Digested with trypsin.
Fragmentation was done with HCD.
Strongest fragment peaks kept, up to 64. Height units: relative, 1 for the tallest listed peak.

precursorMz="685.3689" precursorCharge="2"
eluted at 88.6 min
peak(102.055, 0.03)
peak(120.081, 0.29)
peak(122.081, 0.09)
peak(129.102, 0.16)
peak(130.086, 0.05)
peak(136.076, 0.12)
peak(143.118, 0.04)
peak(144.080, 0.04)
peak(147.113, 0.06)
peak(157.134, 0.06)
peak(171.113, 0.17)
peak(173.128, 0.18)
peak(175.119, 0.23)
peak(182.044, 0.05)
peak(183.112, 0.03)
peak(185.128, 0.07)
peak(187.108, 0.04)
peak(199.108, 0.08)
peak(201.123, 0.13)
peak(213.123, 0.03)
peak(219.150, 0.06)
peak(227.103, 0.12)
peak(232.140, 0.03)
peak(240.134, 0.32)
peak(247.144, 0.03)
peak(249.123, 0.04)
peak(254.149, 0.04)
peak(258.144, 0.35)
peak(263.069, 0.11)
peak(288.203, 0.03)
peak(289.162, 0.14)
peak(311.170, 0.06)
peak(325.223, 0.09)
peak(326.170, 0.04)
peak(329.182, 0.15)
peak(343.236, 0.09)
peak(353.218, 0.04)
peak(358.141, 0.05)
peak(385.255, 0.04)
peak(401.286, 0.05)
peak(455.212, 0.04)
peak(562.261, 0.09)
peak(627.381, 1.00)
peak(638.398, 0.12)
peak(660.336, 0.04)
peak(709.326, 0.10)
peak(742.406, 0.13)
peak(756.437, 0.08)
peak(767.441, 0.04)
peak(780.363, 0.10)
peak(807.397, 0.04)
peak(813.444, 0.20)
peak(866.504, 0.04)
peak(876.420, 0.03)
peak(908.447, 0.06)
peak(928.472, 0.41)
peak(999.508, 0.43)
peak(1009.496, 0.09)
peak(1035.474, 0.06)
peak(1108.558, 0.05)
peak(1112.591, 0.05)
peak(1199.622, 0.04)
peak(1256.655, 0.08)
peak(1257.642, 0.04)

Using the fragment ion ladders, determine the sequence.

A neutral mass of 1368.723 Da follows from the precursor at m/z 685.3689 with charge 2+.

Starting from water plus a proton (19.018), the y series reads from the C-terminus:
y1 175.119: +156.101 = R
y2 288.203: +113.084 = L/I
y3 401.286: +113.083 = L/I
y5 627.381: +226.095 = maybe E + P; order not shown
y6 742.406: +115.025 = D
y7 813.444: +71.038 = A
y8 928.472: +115.028 = D
y9 999.508: +71.036 = A
y10 1112.591: +113.083 = L/I
y11 1199.622: +87.031 = S
y12 1256.655: +57.033 = G
Final y -> MH+: 113.08 = L/I

b series | from N-terminus | start H+ (1.007):
b2 171.113: +170.106 = maybe A + V, or G + L/I; order not shown
b3 258.144: +87.031 = S

Result: LGSLADAD[gap 226.095]LLR, incomplete where a mass is shown. Mass does not tell L from I, so L stands for either.

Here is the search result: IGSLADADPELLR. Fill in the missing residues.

226.095: PE, 226.095 by calculation
Calculated mass 1368.725 Da; observed 1368.723 Da.

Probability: 99%
What each peak is:
- y5, 627.381
- y9, 999.508
- y8, 928.472
- b3, 258.144
- b3-18, 240.134
- y1, 175.119
- y7, 813.444
- int. SL-28, 173.128
- b2, 171.113
- int. GSLA, 329.182
- int. SL, 201.123
- y6, 742.406
- int. PE, 227.103
- y12, 1256.655
- int. PE-28, 199.108
- int. LA, 185.128
- int. LA-28, 157.134
- y3, 401.286
- y10, 1112.591
- a2, 143.118
- b4-18, 353.218
- int. DPEL, 455.212
- y11, 1199.622
- immonium E, 102.055
- int. SL-18, 183.112
- y2, 288.203